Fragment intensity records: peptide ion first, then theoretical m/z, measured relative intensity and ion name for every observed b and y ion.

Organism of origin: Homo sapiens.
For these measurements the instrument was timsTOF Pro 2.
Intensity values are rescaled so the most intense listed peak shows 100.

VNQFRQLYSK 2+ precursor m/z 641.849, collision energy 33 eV
[
886.489 = 100 b7
397.208 = 59 y3
510.292 = 55 y4
638.351 = 40 y5
342.177 = 39 b3
1049.553 = 38 b8
234.145 = 36 y2
1069.579 = 30 y8
1136.585 = 30 b9
794.452 = 27 y6
773.405 = 21 b6
941.520 = 19 y7
645.347 = 19 b5
1183.622 = 14 y9
]

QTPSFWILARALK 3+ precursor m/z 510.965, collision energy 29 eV
[
671.456 = 100 y6
559.348 = 62 y9^2+
558.372 = 53 y5
331.234 = 51 y3
487.335 = 51 y4
651.390 = 46 y11^2+
784.540 = 45 y7
602.864 = 43 y10^2+
970.620 = 40 y8
701.914 = 36 y12^2+
485.813 = 32 y8^2+
1204.720 = 26 y10
1117.688 = 26 y9
747.346 = 17 b6
860.430 = 13 b7
]

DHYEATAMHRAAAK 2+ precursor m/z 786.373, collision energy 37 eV
[
1027.547 = 100 y10
360.224 = 72 y4
253.093 = 61 b2
788.321 = 60 b7
653.384 = 58 y6
516.325 = 55 y5
545.199 = 55 b4
956.509 = 53 y9
784.425 = 52 y7
416.156 = 45 b3
616.236 = 41 b5
1319.652 = 34 y12
1156.589 = 29 y11
]

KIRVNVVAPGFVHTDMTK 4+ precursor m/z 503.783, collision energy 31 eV
[
379.201 = 100 y3
566.776 = 69 y10^2+
710.467 = 58 b6
611.399 = 54 b5
595.276 = 54 y5
651.829 = 49 y12^2+
591.361 = 45 b11^2+
732.334 = 43 y6
758.385 = 33 y14^2+
817.462 = 31 b15^2+
880.573 = 28 b8
1035.493 = 28 y9
809.536 = 23 b7
]

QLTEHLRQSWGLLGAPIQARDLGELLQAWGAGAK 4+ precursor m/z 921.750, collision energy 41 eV
[
997.545 = 100 y19^2+
810.436 = 66 b14^2+
403.230 = 65 y5
589.309 = 59 y6
781.926 = 59 b13^2+
1033.063 = 54 y20^2+
722.383 = 54 b6
668.841 = 53 b11^2+
1061.574 = 50 y21^2+
660.346 = 38 y7
600.822 = 35 y12^2+
1584.849 = 14 y15
788.405 = 13 y8
]

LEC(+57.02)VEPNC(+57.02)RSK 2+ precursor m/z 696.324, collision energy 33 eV
[
761.372 = 100 y6
502.233 = 75 b4
403.165 = 70 b3
664.320 = 67 y5
631.276 = 65 b5
989.483 = 61 y8
890.415 = 53 y7
1149.514 = 38 y9
]

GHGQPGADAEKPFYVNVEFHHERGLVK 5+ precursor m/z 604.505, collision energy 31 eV
[
626.333 = 100 y10^2+
732.889 = 49 y12^2+
728.336 = 41 b14^2+
605.279 = 41 b7
986.015 = 41 y16^2+
838.489 = 39 y7
675.867 = 38 y11^2+
534.242 = 35 b6
863.955 = 34 y14^2+
303.143 = 34 b7^2+
975.548 = 32 y8
573.270 = 30 b12^2+
1114.584 = 29 y18^2+
477.220 = 28 b5
646.805 = 28 b13^2+
561.812 = 27 y9^2+
791.343 = 26 b9
419.748 = 26 y7^2+
720.306 = 26 b8
777.870 = 26 b15^2+
920.386 = 26 b10
1048.481 = 25 b11
782.423 = 25 y13^2+
1050.063 = 22 y17^2+
1554.734 = 13 b15
]

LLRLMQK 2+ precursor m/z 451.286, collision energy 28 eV
[
675.397 = 100 y5
406.212 = 93 y3
519.296 = 84 y4
496.361 = 83 b4
788.481 = 70 y6
383.277 = 67 b3
755.460 = 67 b6
627.401 = 59 b5
]

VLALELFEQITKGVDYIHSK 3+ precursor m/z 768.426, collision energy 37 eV
[
1046.563 = 100 y9
1046.060 = 84 y18^2+
953.999 = 54 y16^2+
1010.541 = 33 y17^2+
889.478 = 32 y15^2+
284.197 = 31 b3
630.851 = 27 y11^2+
639.408 = 26 b6
832.936 = 25 y14^2+
647.351 = 23 y5
526.324 = 21 b5
523.785 = 20 y9^2+
759.402 = 19 y13^2+
1102.602 = 19 y19^2+
694.880 = 19 y12^2+
431.227 = 17 y7^2+
234.145 = 17 y2
861.446 = 16 y7
828.964 = 16 b15^2+
1156.661 = 16 b10
371.204 = 16 y3
786.476 = 16 b7
1147.611 = 15 y10
771.451 = 14 b14^2+
762.378 = 12 y6
213.160 = 12 b2
484.288 = 10 y4
915.519 = 10 b8
1043.577 = 10 b9
574.309 = 10 y10^2+
1260.695 = 8 y11
397.281 = 7 b4
918.468 = 5 y8
1257.709 = 3 b11
]

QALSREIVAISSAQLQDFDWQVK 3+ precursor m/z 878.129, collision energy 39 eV
[
541.322 = 100 b10^2+
484.780 = 93 b9^2+
822.414 = 84 y6
1194.103 = 84 b21^2+
727.902 = 79 b14^2+
968.552 = 79 b9
776.376 = 75 y13^2+
628.354 = 73 b12^2+
556.320 = 71 b5
784.444 = 69 b15^2+
584.838 = 68 b11^2+
905.987 = 68 b17^2+
1255.700 = 57 b12
313.187 = 56 b3
1178.584 = 55 y9
675.346 = 53 y5
798.447 = 48 b7
653.825 = 47 y10^2+
689.344 = 45 y11^2+
1464.712 = 45 y12
1065.500 = 42 y8
897.515 = 41 b8
1326.738 = 40 b13
1551.744 = 36 y13
1306.643 = 36 y10
1377.680 = 36 y11
1081.636 = 34 b10
937.441 = 34 y7
560.319 = 31 y4
374.240 = 28 y3
1454.796 = 19 b14
449.261 = 14 b8^2+
1168.668 = 8 b11
]

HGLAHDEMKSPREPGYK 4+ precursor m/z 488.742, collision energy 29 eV
[
510.240 = 100 b9^2+
423.727 = 96 y7^2+
553.756 = 89 b10^2+
718.846 = 89 y12^2+
933.479 = 88 y8
380.672 = 86 b7^2+
593.293 = 78 y5
316.151 = 76 b6^2+
846.447 = 75 y7
516.268 = 74 b5
596.811 = 74 y10^2+
258.638 = 72 b5^2+
379.209 = 71 b4
760.337 = 70 b7
464.250 = 68 y4
1192.614 = 65 y10
744.854 = 63 b13^2+
467.243 = 59 y8^2+
446.193 = 55 b8^2+
822.894 = 50 y14^2+
308.172 = 48 b3
1061.574 = 35 y9
787.375 = 20 y13^2+
891.378 = 14 b8
531.291 = 7 y9^2+
]